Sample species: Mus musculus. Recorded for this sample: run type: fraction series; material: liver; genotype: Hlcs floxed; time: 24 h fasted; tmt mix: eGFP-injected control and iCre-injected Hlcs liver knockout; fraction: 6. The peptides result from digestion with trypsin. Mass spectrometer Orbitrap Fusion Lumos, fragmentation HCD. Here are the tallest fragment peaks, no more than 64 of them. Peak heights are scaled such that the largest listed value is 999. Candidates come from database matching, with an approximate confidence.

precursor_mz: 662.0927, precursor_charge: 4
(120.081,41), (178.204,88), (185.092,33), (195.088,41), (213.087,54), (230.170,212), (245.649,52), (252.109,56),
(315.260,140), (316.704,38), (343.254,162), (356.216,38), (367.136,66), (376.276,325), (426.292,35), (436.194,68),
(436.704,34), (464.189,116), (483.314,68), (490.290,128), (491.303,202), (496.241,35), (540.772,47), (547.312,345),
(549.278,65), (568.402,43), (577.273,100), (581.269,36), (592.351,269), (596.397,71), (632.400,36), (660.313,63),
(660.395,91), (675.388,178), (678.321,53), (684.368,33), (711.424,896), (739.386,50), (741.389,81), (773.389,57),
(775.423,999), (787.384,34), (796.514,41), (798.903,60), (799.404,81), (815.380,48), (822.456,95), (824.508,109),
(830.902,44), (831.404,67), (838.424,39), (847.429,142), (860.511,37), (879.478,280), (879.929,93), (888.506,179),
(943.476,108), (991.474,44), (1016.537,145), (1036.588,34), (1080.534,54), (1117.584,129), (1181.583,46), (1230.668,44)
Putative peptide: [TMT6plex]-IM[Oxidation]GLDLPDGGHLTHGFM[Oxidation]TDK[TMT6plex], confident
PTMs: a TMT 6/10/11-plex tag on the N-terminus, oxidation on M2, oxidation on M17 and a TMT 6/10/11-plex tag on K20
Chemical formula: C110[13C]8H187N27[15N]2O35S2
Cleavages seen: 15 of 19
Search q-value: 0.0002
Taxon: Mus musculus
Measured neutral mass: 2644.342 Da
Residues the ladder does not order: G9-L12, G15-F16
Assigned peaks: 120.08 -> imm(F) | 185.09 -> internal PD-CO | 195.09 -> internal GH | 213.09 -> internal PD | 230.17 -> intact tag | 252.11 -> internal GGH | 315.26 -> a1+ | 343.25 -> b1+ | 367.14 -> internal DGGH | 376.28 -> y1+ | 426.29 -> b2-CH4SO+ | 464.19 -> internal PDGGH | 483.31 -> b3-CH4SO+ | 490.29 -> b2+ | 491.30 -> y2+ | 540.77 -> y7++ | 547.31 -> b3+ | 577.27 -> internal PDGGHL | 592.35 -> y3+ | 596.40 -> b4-CH4SO+ | 632.40 -> a4+ | 660.40 -> b4+ | 675.39 -> y4-CH4SO+ | 711.42 -> b5-CH4SO+ | 739.39 -> y4+ | 741.39 -> y12-CH4SO++ | 773.39 -> y12++ | 775.42 -> b5+ | 798.90 -> y13-CH4SO++ | 799.40 -> y13-CH4SO++ M+1 | 822.46 -> y5-CH4SO+ | 824.51 -> b6-CH4SO+ | 830.90 -> y13++ | 831.40 -> y13++ M+1 | 860.51 -> a6+ | 879.48 -> y6-CH4SO+ | 888.51 -> b6+ | 943.48 -> y6+ | 1016.54 -> y7-CH4SO+ | 1036.59 -> b8-CH4SO+ | 1080.53 -> y7+ | 1117.58 -> y8-CH4SO+ | 1181.58 -> y8+ | 1230.67 -> y9-CH4SO+